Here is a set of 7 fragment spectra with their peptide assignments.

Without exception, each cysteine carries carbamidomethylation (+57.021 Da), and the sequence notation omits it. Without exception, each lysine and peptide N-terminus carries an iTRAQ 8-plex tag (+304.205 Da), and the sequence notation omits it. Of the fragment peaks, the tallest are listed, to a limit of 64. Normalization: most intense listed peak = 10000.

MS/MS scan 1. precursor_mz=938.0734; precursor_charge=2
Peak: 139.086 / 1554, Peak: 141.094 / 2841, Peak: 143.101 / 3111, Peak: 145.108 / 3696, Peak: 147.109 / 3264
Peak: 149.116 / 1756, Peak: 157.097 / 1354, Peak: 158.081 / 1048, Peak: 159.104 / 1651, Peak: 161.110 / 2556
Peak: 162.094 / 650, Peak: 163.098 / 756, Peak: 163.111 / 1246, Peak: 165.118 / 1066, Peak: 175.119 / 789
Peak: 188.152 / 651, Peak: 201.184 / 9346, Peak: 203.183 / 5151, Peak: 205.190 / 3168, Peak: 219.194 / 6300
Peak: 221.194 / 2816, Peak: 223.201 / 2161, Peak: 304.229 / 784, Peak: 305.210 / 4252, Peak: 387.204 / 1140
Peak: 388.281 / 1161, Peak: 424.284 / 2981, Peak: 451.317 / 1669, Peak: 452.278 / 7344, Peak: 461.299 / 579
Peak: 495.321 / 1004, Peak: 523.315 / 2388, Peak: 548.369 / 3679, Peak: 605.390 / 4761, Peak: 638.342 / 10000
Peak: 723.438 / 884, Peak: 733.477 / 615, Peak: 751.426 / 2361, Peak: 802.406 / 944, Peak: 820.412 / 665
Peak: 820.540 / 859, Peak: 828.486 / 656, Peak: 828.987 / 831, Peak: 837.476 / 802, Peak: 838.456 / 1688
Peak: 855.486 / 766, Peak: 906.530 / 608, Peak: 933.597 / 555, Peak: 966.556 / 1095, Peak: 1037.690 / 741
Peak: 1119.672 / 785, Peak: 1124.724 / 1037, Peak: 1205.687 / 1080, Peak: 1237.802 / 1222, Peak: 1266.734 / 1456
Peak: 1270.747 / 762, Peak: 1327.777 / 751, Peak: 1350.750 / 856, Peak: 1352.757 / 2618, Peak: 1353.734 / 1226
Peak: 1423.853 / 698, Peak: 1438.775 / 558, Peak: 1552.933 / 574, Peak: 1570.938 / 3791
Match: FADLSKGPK (confidence 99%)
Assigned peaks: whole tag 305.210, a1 424.284, y1 451.317, b1 452.278, a2 495.321, b2 523.315, y2 548.369, y3 605.390, b3 638.342, b4 751.426, b5 838.456, y4 1037.690, y5 1124.724, y6 1237.802, b6 1270.747, b7 1327.777, y8 1423.853

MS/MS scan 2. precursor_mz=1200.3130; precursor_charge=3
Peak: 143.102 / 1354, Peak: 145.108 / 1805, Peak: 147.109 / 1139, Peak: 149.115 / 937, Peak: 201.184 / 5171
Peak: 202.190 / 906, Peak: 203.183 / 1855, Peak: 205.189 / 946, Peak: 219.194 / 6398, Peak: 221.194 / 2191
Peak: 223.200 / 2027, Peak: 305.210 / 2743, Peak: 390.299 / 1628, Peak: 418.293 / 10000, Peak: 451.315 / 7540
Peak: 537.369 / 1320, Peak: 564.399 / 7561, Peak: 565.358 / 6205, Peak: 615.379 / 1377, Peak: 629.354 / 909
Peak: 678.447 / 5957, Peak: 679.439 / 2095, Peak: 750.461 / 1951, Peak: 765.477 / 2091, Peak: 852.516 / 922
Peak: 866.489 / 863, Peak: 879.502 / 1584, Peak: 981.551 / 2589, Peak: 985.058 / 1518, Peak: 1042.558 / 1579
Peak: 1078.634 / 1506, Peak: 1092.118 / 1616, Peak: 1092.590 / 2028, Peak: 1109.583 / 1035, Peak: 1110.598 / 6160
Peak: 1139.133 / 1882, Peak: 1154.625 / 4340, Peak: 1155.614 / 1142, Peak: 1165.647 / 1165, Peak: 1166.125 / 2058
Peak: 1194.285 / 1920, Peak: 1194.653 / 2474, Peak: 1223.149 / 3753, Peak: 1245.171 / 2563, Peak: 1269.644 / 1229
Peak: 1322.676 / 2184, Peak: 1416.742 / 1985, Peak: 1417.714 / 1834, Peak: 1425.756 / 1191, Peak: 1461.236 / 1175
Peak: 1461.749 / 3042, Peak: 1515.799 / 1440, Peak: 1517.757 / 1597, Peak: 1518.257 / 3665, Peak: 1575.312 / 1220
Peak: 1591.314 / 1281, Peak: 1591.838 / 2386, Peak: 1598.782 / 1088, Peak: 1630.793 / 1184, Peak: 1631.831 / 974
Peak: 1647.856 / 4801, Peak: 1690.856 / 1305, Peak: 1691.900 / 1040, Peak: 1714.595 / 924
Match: LFISSEEPDLTKDVFDFQEADIK (confidence 99%)
Assigned peaks: whole tag 305.210, a1 390.299, b1 418.293, y1 451.315, a2 537.369, y2 564.399, b2 565.358, b3 678.447, y3 679.439, y4 750.461, b4 765.477, b5 852.516, y5 879.502, b6 981.551, b12^2+ 985.058, b13^2+ 1042.558, b14^2+ 1092.118, b7-18 1092.590, b7 1110.598, y14^2+ 1139.133, y7 1154.625, b15^2+ 1165.647, p-18^3+ 1194.285, p-17^3+ 1194.653, b16^2+ 1223.149, y16^2+ 1245.171, y8 1269.644, b9 1322.676, y9 1416.742, y19^2+ 1417.714, y20^2+ 1461.236, y20^2+ isotope 1461.749, y10 1515.799, y21^2+ 1517.757, b21^2+ 1518.257, y22^2+ 1591.314, y11 1630.793

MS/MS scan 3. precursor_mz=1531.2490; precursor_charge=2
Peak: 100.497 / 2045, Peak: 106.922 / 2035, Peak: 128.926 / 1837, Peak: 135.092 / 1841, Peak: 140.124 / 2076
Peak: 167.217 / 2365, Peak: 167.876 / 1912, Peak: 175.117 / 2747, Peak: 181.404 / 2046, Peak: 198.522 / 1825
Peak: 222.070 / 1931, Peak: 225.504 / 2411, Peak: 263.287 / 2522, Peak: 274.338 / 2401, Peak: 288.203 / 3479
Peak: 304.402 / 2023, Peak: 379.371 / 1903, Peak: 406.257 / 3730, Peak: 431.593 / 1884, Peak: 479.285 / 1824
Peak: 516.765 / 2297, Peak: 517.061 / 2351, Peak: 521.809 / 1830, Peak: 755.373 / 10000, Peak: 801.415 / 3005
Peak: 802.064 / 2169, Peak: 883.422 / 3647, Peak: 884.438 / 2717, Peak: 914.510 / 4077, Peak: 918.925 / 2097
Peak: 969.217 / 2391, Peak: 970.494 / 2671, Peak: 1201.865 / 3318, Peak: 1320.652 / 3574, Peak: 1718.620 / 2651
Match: TSFDQSPM[Oxidation]VWIENYEIQQQELR (confidence 90%)
Assigned peaks: y1 175.117, y2 288.203, b1 406.257, b4 755.373, y6 801.415, y7 914.510, b6 970.494, y10 1320.652

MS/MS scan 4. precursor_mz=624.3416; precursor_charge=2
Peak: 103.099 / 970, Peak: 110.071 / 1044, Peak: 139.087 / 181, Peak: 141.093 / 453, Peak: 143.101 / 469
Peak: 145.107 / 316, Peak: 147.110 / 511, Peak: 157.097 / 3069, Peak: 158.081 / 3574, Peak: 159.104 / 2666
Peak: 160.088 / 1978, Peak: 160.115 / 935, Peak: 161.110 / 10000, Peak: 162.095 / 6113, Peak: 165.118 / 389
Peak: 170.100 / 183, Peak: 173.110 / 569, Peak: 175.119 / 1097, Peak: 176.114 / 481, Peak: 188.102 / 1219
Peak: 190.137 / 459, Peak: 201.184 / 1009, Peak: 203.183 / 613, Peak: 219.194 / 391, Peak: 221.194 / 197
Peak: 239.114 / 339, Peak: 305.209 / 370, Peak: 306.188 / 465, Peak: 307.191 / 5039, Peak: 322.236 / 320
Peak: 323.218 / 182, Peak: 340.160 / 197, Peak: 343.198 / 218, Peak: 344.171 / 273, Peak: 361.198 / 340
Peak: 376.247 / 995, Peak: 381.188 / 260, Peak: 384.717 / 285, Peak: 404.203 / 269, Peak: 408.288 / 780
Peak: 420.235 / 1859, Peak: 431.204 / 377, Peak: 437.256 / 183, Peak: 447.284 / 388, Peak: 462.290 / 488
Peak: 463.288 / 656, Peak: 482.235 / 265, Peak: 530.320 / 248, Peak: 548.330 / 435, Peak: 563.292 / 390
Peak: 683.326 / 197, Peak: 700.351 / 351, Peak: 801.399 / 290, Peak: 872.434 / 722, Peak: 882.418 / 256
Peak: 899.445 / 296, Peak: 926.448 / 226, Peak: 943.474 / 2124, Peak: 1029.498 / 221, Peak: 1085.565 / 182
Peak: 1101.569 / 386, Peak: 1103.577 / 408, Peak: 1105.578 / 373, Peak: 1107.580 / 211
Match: AATHTTWR (confidence 90%)
Assigned peaks: immonium H 110.071, y1 175.119, whole tag 305.209, b4^2+ 343.198, y2-17 344.171, y2 361.198, b1 376.247, b5-18^2+ 384.717, b2 447.284, b3-18 530.320, b3 548.330, y4 563.292, y5-17 683.326, y5 700.351, y6 801.399, y7 872.434

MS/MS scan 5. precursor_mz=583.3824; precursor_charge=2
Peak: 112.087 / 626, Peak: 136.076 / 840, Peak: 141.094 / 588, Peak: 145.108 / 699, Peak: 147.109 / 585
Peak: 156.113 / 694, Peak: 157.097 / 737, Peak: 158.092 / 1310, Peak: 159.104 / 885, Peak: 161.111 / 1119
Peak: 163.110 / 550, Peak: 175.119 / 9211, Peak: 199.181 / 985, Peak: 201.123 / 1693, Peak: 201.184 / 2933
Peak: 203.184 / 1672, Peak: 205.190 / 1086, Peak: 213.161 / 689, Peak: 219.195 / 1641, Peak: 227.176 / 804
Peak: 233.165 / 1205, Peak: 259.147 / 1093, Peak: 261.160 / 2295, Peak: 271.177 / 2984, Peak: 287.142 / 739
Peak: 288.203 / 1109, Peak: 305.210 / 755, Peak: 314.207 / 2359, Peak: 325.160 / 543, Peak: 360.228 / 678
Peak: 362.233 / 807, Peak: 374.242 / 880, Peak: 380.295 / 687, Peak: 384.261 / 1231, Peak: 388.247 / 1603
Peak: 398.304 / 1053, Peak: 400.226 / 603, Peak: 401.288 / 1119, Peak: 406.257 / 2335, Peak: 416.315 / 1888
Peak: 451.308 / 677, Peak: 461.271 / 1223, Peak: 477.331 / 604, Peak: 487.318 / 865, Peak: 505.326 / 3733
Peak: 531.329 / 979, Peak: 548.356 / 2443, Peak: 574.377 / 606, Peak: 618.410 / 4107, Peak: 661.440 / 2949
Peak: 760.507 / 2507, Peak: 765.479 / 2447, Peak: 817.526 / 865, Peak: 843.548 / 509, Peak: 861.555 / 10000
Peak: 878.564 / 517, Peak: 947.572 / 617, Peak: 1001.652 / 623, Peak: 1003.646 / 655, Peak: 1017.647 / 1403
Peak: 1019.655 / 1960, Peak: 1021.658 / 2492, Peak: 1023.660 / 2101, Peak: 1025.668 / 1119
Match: TVIFLIR (confidence 99%)
Assigned peaks: immonium R-17 112.087, y1-17 158.092, y1 175.119, internal LI-28 199.181, internal VI 213.161, internal LI 227.176, internal IF-28 233.165, internal IF 261.160, y2-17 271.177, y2 288.203, whole tag 305.210, internal VIF 360.228, internal IFL 374.242, y3-17 384.261, y3 401.288, b1 406.257, a2 477.331, b2-18 487.318, b2 505.326, y4-17 531.329, y4 548.356, p-18^2+ 574.377, b3 618.410, y5 661.440, y6 760.507, b4 765.479, b5 878.564

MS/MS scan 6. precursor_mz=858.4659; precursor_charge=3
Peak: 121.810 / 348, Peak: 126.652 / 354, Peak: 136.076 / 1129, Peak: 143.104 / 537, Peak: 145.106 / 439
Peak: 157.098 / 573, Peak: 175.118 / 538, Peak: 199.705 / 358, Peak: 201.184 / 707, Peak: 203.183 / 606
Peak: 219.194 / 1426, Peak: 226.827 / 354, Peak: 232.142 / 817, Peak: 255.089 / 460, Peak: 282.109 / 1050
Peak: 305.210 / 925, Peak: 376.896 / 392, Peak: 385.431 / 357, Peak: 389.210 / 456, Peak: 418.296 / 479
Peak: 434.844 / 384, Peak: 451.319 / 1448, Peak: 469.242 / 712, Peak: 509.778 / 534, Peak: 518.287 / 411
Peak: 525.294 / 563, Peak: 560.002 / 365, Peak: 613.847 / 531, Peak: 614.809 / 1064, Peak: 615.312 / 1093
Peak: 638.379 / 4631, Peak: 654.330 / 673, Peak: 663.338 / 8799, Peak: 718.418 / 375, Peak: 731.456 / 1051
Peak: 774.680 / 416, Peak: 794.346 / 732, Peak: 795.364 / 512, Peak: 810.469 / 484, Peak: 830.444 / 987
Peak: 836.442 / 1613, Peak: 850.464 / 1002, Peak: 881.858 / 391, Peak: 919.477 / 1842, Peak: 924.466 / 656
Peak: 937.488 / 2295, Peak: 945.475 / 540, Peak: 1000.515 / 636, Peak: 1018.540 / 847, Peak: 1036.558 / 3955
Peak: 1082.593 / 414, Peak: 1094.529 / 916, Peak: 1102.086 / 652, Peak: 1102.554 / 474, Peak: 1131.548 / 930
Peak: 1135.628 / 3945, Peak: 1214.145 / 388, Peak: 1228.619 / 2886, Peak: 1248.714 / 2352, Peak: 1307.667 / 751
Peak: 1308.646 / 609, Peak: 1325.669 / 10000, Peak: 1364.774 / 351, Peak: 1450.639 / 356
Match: YGLPDSVVIPPSVDENLLEGR (confidence 99%)
Assigned peaks: immonium Y 136.076, y1 175.118, y2 232.142, whole tag 305.210, b2 525.294, y11^2+ 614.809, y11^2+ isotope 615.312, b3 638.379, y12-18^2+ 654.330, y12^2+ 663.338, y7 830.444, b5 850.464, b6-18 919.477, b6 937.488, y8 945.475, b7-18 1018.540, b7 1036.558, y10 1131.548, b8 1135.628, y11 1228.619, b9 1248.714, y12-18 1307.667, y12-17 1308.646, y12 1325.669

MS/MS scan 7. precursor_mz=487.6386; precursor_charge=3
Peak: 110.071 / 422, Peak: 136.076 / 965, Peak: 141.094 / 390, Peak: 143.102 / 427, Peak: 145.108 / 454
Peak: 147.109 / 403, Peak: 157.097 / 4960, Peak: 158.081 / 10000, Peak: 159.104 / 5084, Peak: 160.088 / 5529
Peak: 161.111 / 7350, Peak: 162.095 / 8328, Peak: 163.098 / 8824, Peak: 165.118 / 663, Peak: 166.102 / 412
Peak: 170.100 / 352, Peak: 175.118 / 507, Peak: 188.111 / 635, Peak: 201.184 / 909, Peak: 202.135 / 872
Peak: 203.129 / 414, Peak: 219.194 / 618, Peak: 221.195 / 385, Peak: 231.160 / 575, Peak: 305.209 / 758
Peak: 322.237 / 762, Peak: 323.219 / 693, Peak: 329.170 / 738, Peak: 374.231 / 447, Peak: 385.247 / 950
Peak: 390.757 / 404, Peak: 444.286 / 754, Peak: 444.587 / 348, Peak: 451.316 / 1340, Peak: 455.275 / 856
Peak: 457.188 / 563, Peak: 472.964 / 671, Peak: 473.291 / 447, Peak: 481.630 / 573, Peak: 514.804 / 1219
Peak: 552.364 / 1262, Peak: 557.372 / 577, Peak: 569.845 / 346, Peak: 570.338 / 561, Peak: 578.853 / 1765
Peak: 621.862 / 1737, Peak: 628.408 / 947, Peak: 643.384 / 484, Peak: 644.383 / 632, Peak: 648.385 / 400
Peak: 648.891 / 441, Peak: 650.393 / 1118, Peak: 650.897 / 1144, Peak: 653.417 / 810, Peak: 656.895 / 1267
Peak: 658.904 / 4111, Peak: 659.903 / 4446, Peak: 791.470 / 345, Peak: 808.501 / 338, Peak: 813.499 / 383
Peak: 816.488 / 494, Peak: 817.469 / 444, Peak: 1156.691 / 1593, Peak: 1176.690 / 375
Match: RIAYTTK (confidence 90%)
Assigned peaks: immonium Y 136.076, b1^2+ 231.160, whole tag 305.209, b3^2+ 323.219, y1 451.316, b5^2+ 455.275, p-18^3+ 481.630, y2 552.364, b2-17 557.372, b3-17 628.408, y3 653.417, b4-17 791.470, b4 808.501, y4 816.488

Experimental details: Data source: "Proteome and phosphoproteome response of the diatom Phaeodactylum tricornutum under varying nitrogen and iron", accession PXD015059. The sample was obtained from Phaeodactylum tricornutum. The digest was prepared with trypsin. Which instrument? LTQ Orbitrap Velos.